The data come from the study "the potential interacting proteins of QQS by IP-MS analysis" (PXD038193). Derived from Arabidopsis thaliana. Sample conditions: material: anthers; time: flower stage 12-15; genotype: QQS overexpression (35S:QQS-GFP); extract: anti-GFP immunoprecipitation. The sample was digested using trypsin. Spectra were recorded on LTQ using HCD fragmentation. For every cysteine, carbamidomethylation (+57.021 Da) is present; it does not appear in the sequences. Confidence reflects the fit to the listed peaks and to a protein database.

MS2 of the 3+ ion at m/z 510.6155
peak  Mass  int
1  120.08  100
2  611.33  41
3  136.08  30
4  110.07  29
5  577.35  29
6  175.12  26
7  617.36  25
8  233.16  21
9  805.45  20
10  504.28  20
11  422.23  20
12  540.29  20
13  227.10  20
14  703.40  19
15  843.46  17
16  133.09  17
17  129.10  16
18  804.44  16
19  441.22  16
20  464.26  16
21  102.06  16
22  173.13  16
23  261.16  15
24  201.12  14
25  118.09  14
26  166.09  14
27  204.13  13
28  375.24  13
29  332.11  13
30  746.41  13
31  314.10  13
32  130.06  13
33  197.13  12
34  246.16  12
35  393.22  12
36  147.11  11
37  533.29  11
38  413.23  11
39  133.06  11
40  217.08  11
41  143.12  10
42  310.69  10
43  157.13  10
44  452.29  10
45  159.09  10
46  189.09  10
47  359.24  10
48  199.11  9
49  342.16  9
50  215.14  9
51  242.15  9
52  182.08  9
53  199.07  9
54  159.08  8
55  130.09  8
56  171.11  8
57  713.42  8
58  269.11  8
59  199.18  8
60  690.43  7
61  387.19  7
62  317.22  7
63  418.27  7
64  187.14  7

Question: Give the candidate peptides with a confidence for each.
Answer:
1. FLIAGGGAPEIELSR | almost certain

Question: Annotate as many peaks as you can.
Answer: 102.06 is immonium E, 120.08 is immonium F, 175.12 is y1, 233.16 is a2, 242.15 is IAG internal, 261.16 is b2, 375.24 is y3, 413.23 is y7-H2O^2, 422.23 is y7^2, 504.28 is y4, 617.36 is y5, 746.41 is y6, 843.46 is y7